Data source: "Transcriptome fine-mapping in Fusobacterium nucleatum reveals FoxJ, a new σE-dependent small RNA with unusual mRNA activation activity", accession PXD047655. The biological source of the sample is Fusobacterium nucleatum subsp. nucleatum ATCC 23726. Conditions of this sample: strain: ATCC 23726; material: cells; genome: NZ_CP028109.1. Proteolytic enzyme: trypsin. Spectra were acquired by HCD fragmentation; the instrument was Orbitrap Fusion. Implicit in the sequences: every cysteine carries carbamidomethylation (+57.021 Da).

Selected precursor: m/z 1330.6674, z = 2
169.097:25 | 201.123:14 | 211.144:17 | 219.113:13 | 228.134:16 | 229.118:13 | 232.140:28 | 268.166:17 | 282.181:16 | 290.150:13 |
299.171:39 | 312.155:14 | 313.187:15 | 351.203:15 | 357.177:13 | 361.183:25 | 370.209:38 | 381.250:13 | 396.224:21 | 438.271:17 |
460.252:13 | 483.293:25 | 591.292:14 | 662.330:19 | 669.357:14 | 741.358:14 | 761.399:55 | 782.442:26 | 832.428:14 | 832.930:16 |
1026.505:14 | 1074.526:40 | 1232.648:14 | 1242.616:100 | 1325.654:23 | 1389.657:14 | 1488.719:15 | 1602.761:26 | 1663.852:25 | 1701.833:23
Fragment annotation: 232.14 y2 +GR; 361.18 y3 +E; 460.25 y4 +V; 591.29 y5 +M; 662.33 y6 +A; 761.40 y7 +V; 1074.53 y10 +PTD; 1242.62 y12 +PA; 1389.66 y13 +M(+15.99); 299.17 b3 +GIQ; 370.21 b4 +A; 483.29 b5 +L; 782.44 b8 +LDA; 1325.65 y13-CH4SO; 1488.72 y14-CH4SO; 1602.76 y15-CH4SO; 1701.83 y16-CH4SO; 169.10 int(PA); 201.12 int(LD-CO); 229.12 int(LD); 313.19 int(IQA)
Candidates, best first:
1. GIQALLDAIVNYM(+15.99)PAPTDVAMVEGR [probable]
Elemental formula: C116H190N30O37S2; Error: -5.5 ppm; Bond coverage: 13 of 24; Protein: Elongation factor G (fusA, Q8R602)